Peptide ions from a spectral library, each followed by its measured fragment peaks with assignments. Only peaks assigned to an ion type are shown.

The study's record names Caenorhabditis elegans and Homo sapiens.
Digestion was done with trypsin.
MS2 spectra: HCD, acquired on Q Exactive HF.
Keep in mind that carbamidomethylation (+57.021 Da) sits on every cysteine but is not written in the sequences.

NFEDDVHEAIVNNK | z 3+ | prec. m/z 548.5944
120.081(100) (imm. F)
129.103(91) (y(1)-H2O)
130.086(45) (y(1)-NH3)
131.082(12) (y(2) 2+)
147.113(75) (y(1))
234.124(49) (a(2))
245.092(16) (b(2)-NH3)
261.156(36) (y(2))
375.201(21) (y(3))
462.747(28) (y(8) 2+)
474.271(19) (y(4))
587.348(10) (y(5))
627.313(17) (y(11) 2+)
658.385(15) (y(6))
787.429(14) (y(7))
924.478(10) (y(8))
Match confidence: 99%

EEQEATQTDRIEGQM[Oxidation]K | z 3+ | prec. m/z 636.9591
147.113(48) (y(1))
230.150(22) (y(2)-CH4SO)
231.097(45) (a(2))
241.082(100) (b(2)-H2O)
259.092(20) (b(2))
294.149(24) (y(2))
329.146(10) (internal QEA)
369.140(63) (b(3)-H2O)
415.228(17) (y(4)-CH4SO)
479.230(10) (y(4))
498.183(22) (b(4)-H2O)
515.267(16) (y(9)-CH4SO 2+)
544.275(9) (y(5)-CH4SO)
547.271(31) (y(9) 2+)
579.299(15) (y(10)-CH4SO 2+)
602.789(13) (y(10)-NH3 2+)
611.301(23) (y(10) 2+)
629.823(42) (y(11)-CH4SO 2+)
661.823(52) (y(11) 2+)
665.342(57) (y(12)-CH4SO 2+)
688.331(11) (y(12)-H2O 2+)
697.338(52) (y(12) 2+)
729.863(42) (y(13)-CH4SO 2+)
753.356(9) (y(13)-NH3 2+)
761.863(27) (y(13) 2+)
808.366(10) (b(14) 2+)
817.377(17) (y(14)-NH3 2+)
Match confidence: 99%

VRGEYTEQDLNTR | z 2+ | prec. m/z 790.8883
112.087(11) (imm. R-NH3)
158.092(10) (y(1)-NH3)
175.119(100) (y(1))
239.150(27) (b(2)-NH3)
256.177(10) (b(2))
259.141(10) (y(2)-NH3)
276.167(6) (y(2))
390.206(10) (y(3))
429.215(8) (y(7)-H2O 2+)
503.294(53) (y(4))
605.312(8) (b(5))
618.322(10) (y(5))
741.356(7) (y(12) 2+)
781.880(12) (prec-H2O 2+)
782.381(20) (prec-NH3 2+)
835.401(9) (b(7))
976.468(14) (y(8))
1078.479(37) (b(9))
1122.493(6) (y(9)-NH3)
1139.521(7) (y(9))
1325.597(20) (y(11))
Match confidence: 99%

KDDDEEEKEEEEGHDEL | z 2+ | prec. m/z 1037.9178
195.088(17) (internal GH)
217.083(12) (internal DE-CO)
226.119(24) (b(2)-H2O)
244.129(31) (b(2))
245.077(15) (internal DE)
253.094(32) (internal HD)
259.092(15) (internal EE)
310.115(21) (internal GHD)
359.153(53) (b(3))
439.158(20) (internal EGHD)
474.181(46) (b(4))
513.229(50) (y(4))
570.251(32) (y(5))
585.218(15) (b(5)-H2O)
603.222(19) (b(5))
681.279(13) (y(6)-H2O)
699.298(29) (y(6))
732.266(31) (b(6))
810.318(14) (y(7)-H2O)
828.326(18) (y(7))
841.328(14) (b(14)-H2O 2+)
841.821(27) (b(14)-NH3 2+)
850.326(43) (b(14) 2+)
861.313(41) (b(7))
898.831(19) (b(15)-H2O 2+)
899.337(25) (b(15)-NH3 2+)
907.851(100) (b(15) 2+)
916.345(18) (y(15) 2+)
957.388(16) (y(8))
963.370(13) (b(16)-H2O 2+)
963.861(29) (b(16)-NH3 2+)
965.364(12) (y(16)-NH3 2+)
972.368(60) (b(16) 2+)
989.405(36) (b(8))
1028.917(46) (prec-H2O 2+)
1029.411(79) (prec-NH3 2+)
1068.394(13) (y(9)-H2O)
1086.420(26) (y(9))
1100.438(20) (b(9)-H2O)
1214.508(26) (y(10))
1247.484(28) (b(10))
1343.561(22) (y(11))
1472.583(18) (y(12))
1505.592(19) (b(12))
Match confidence: 99%

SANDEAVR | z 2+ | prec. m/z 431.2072
60.045(16) (a(1))
72.082(30) (imm. V)
84.045(6) (imm. E-H2O)
87.056(29) (imm. N)
88.040(7) (imm. D)
102.056(20) (imm. E)
112.087(3) (imm. R-NH3)
131.082(100) (a(2))
141.066(3) (b(2)-H2O)
143.118(3) (internal AV-CO)
158.093(7) (y(1)-NH3)
159.077(39) (b(2))
171.113(5) (internal AV)
175.119(36) (y(1))
186.088(4) (internal AN)
202.083(3) (internal ND-CO)
230.078(8) (internal ND)
257.162(5) (y(2)-NH3)
273.122(4) (b(3))
274.187(9) (y(2))
316.114(4) (internal DEA)
345.225(23) (y(3))
456.257(4) (y(4)-H2O)
474.268(28) (y(4))
589.295(23) (y(5))
686.312(14) (y(6)-NH3)
703.338(40) (y(6))
757.348(3) (y(7)-NH3)
774.373(3) (y(7))
Match confidence: 99%

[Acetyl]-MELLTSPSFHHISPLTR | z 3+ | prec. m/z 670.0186
146.064(24) (a(1))
157.097(4) (internal SP-CO)
174.059(62) (b(1))
175.119(17) (y(1))
185.093(5) (internal SP)
187.144(4) (internal LT-CO)
197.129(9) (internal LT-H2O)
199.181(10) (internal LL-CO)
215.139(17) (internal LT)
225.124(3) (internal EL-H2O)
227.175(6) (internal LL)
243.134(9) (internal EL)
275.126(4) (internal HH)
276.167(3) (y(2))
285.135(4) (internal FH)
303.101(100) (b(2))
388.190(11) (a(3))
412.243(10) (y(7) 2+)
416.185(34) (b(3))
480.773(17) (y(8) 2+)
486.306(15) (y(4))
554.305(6) (y(9) 2+)
573.336(38) (y(5))
588.819(3) (y(10)-H2O 2+)
597.824(5) (y(10) 2+)
637.343(6) (y(11)-H2O 2+)
646.350(57) (y(11) 2+)
680.863(6) (y(12)-H2O 2+)
681.356(4) (y(12)-NH3 2+)
686.421(34) (y(6))
689.866(28) (y(12) 2+)
719.361(3) (internal PSFHHI)
731.389(7) (y(13)-H2O 2+)
740.390(38) (y(13) 2+)
787.930(5) (y(14)-H2O 2+)
788.419(4) (y(14)-NH3 2+)
796.932(21) (y(14) 2+)
823.480(55) (y(7))
853.480(6) (y(15) 2+)
960.539(23) (y(8))
1194.634(8) (y(10))
1291.685(11) (y(11))
1378.715(4) (y(12))
Match confidence: 99%